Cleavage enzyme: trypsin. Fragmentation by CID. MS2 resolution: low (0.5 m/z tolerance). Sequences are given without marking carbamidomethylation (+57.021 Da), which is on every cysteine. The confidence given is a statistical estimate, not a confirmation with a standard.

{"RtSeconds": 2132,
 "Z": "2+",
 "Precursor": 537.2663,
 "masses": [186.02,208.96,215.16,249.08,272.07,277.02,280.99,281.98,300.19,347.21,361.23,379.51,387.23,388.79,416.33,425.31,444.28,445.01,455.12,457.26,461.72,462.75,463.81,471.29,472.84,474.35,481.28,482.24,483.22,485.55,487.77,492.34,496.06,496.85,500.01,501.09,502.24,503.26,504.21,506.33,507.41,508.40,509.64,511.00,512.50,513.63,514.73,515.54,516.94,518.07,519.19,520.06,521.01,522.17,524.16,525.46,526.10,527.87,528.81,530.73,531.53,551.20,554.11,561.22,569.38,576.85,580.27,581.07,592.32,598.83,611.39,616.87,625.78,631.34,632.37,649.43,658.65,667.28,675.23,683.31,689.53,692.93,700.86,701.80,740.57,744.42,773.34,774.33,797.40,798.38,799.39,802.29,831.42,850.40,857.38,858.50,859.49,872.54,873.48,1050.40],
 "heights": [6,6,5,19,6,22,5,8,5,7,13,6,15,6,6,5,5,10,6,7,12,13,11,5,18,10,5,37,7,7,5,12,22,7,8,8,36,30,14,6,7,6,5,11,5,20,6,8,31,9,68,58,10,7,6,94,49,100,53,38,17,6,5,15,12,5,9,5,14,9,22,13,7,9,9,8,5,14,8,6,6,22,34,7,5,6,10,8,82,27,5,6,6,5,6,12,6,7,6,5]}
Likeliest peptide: FEGEEPLPR (99%)
Modified residues: none
Precursor mass error: -0.8 ppm
Cleavages seen: 4 of 8
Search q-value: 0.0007
Order not shown by the fragments: F1-E2, G3-E4, P6-L7, P8-R9
Peak annotations: 249.08 (a2+), 272.07 (y2+), 277.02 (b2+), 445.01 (b4-H2O+), 482.24 (y4+), 483.22 (y4+ 13C), 527.87 (p-H2O++), 592.32 (b5+), 611.39 (y5+), 797.40 (y7+), 798.38 (y7+ 13C), 802.29 (b7+)